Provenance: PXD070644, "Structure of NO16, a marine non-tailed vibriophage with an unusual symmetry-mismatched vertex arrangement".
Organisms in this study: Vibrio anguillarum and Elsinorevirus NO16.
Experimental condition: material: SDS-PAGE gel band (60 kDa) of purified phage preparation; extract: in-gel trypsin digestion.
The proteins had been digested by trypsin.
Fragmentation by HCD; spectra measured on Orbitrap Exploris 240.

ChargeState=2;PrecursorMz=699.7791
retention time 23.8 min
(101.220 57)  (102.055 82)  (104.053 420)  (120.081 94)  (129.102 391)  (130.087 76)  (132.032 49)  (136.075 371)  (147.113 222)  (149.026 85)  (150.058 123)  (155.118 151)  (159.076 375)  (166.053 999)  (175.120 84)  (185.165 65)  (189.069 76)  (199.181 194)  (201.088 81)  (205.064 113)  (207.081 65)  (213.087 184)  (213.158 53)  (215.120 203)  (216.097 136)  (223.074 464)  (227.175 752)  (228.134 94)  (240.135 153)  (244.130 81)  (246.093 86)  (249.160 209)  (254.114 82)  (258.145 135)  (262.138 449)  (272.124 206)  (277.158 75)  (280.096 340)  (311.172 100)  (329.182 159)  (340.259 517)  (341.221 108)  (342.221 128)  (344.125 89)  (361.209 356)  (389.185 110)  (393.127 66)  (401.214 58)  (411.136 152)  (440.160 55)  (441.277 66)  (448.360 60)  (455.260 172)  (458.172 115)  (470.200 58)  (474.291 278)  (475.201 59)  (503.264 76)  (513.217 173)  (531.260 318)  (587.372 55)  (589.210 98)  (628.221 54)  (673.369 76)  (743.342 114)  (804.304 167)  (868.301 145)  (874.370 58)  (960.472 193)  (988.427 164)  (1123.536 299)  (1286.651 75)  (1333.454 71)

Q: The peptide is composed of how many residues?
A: 14 amino acid residues.

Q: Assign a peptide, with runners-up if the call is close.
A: KEAAMPDMGGMGGM(+15.99) (prob. 99%)

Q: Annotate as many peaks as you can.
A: 166.053 (y1 +M(+15.99)), 223.074 (y2 +G), 280.096 (y3 +G), 411.136 (y4 +M), 868.301 (y9), 258.145 (b2 +KE), 329.182 (b3 +A), 531.260 (b5 +AM), 743.342 (b7 +PD), 988.427 (b10 +MGG), 159.076 (y2-CH4SO), 205.064 (y2-H2O), 216.097 (y3-CH4SO), 393.127 (y4-H2O), 804.304 (y9-CH4SO), 240.135 (b2-H2O), 311.172 (b3-H2O), 503.264 (a5), 246.093 (internal-MGG), 254.114 (internal-EAA-H2O), 272.124 (internal-EAA), 344.125 (internal-MPD), 458.172 (internal-PDMGG), 589.210 (internal-PDMGGM), 102.055 (immonium E), 104.053 (immonium M)